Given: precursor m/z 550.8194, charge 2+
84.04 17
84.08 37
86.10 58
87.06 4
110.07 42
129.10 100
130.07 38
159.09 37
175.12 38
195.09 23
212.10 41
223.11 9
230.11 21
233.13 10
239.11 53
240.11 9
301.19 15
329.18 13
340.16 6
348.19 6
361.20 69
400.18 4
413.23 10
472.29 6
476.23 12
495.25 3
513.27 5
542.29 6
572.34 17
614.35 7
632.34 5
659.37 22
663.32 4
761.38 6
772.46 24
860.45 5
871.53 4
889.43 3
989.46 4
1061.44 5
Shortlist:
#1 ASAVISPSQLK, fairly high, 90%
Theoretical neutral mass: 1099.6237 Da
Species: Mus musculus
Order not fixed by the main ion series: A1-A3, P7-K11
Peaks accounted for:
m/z 129.10: y1-H2O
m/z 86.10: imm(L/I)
m/z 212.10: b3-H2O
m/z 84.08: imm(K-NH3)
m/z 772.46: y7
m/z 659.37: y6
m/z 230.11: b3
m/z 572.34: y5
m/z 84.04: imm(Q-NH3)
m/z 301.19: a4
m/z 329.18: b4
m/z 871.53: y8
m/z 400.18: int(SPSQ)

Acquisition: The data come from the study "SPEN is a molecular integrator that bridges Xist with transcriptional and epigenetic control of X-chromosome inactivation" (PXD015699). The sample comes from Mus musculus. The sample: material: nuclear extract; extract: GFP-trap immunoprecipitate. The proteins underwent trypsin digestion. Acquisition: HCD on Q Exactive HF-X.